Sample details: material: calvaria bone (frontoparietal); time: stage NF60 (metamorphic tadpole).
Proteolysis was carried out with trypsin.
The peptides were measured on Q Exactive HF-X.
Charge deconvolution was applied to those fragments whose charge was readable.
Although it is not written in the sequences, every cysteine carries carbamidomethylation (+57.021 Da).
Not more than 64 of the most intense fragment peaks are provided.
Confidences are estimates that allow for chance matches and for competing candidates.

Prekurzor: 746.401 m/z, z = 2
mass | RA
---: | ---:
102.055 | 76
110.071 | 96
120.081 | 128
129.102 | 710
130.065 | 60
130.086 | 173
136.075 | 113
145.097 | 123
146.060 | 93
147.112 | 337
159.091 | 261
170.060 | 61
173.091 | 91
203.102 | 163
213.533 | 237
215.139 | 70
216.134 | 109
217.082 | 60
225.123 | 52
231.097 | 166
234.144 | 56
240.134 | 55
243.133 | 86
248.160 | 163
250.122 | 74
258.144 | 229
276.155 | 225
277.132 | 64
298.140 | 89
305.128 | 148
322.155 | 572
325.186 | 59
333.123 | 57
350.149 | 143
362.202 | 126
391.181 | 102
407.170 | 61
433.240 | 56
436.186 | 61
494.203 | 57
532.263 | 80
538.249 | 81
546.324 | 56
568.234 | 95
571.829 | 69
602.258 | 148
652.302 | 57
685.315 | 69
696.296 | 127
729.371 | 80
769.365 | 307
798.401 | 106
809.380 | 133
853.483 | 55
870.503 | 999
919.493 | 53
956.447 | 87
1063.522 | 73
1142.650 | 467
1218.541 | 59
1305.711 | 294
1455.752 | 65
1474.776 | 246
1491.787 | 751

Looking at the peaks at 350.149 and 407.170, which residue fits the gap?
Difference 57.021, in line with glycine (G) (residue mass 57.021).

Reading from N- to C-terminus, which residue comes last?
K, lysine.

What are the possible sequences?
WYGSKPLNLANTK
P(correct): 99%
Next best: none close

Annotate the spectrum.
129.102: y1-18, 130.086: y1-17, 136.075: imm. Y, 147.112: y1, 159.091: imm. W, 248.160: y2, 322.155: a2, 325.186: internal PLN, 350.149: b2, 362.202: y3, 407.170: b3, 433.240: y4, 494.203: b4, 546.324: y5, 571.829: y11^2, 853.483: y8-17, 870.503: y8, 1142.650: y11, 1305.711: y12, 1491.787: precursor